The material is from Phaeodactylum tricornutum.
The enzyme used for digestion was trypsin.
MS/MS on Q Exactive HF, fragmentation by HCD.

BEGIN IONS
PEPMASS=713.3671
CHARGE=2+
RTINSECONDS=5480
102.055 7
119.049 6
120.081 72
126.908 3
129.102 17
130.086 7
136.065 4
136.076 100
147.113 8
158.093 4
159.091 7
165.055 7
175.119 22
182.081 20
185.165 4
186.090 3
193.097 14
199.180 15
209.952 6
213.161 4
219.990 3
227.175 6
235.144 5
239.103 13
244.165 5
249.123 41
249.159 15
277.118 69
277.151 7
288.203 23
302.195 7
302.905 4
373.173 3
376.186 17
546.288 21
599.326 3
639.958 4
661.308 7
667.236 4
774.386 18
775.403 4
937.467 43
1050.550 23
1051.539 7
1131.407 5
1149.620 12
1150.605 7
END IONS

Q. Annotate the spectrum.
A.
| m/z | ion |
|---|---|
| 175.119 | y1 |
| 288.203 | y2 |
| 546.288 | y4 |
| 661.308 | y5 |
| 774.386 | y6 |
| 937.467 | y7 |
| 1050.550 | y8 |
| 1149.620 | y9 |
| 277.118 | b2 |
| 376.186 | b3 |
| 158.093 | y1-NH3 |
| 249.123 | a2 |
| 185.165 | internal VL-CO |
| 213.161 | internal VL |
| 102.055 | E immonium |
| 120.081 | F immonium |
| 136.076 | Y immonium |

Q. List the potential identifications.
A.
1. FEVLYLDEELR	0.99

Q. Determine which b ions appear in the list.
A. b2 and b3.

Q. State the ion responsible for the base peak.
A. That peak, m/z 136.076, is Y immonium: the immonium ion of tyrosine.

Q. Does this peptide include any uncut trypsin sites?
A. No, none.